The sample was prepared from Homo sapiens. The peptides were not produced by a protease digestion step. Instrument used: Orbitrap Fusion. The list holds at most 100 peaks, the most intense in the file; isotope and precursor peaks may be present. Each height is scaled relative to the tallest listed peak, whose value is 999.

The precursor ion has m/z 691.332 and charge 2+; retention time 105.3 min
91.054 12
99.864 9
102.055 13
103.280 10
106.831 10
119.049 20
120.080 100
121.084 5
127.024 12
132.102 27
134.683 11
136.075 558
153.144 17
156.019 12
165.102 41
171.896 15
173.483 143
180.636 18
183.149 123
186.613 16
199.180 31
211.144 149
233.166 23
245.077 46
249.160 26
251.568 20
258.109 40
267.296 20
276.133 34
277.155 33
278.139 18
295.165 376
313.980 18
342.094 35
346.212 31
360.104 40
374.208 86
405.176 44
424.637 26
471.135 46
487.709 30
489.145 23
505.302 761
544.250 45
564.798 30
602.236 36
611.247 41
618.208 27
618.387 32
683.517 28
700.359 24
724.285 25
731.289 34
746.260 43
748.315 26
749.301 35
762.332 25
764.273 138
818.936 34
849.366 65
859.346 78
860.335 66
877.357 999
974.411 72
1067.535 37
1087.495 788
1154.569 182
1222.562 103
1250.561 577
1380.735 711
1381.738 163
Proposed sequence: FQEDDEIPLYL (confidence 0.99)
Modified residues: none; Share of listed intensity explained: 72%; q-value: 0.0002; Observed mass: 1380.649 Da; Stretches of unproven order: F1-Q2, D4-E6
Annotation:
  102.06 imm. E
  120.08 imm. F
  121.08 imm. F 13C
  132.10 y1
  136.08 imm. Y
  183.15 IP-CO internal
  211.14 IP internal
  245.08 ED internal
  258.11 QE internal
  276.13 b2
  277.16 y2-H2O
  295.17 y2
  342.09 EDD-H2O internal
  360.10 EDD internal
  374.21 PLY internal
  405.18 b3
  489.15 EDDE internal
  505.30 y4
  618.21 b5-NH3
  618.39 y5
  746.26 b6-H2O
  764.27 b6
  849.37 a7
  859.35 b7-H2O
  860.34 b7-NH3
  877.36 b7
  974.41 b8
  1087.50 b9
  1222.56 a10
  1250.56 b10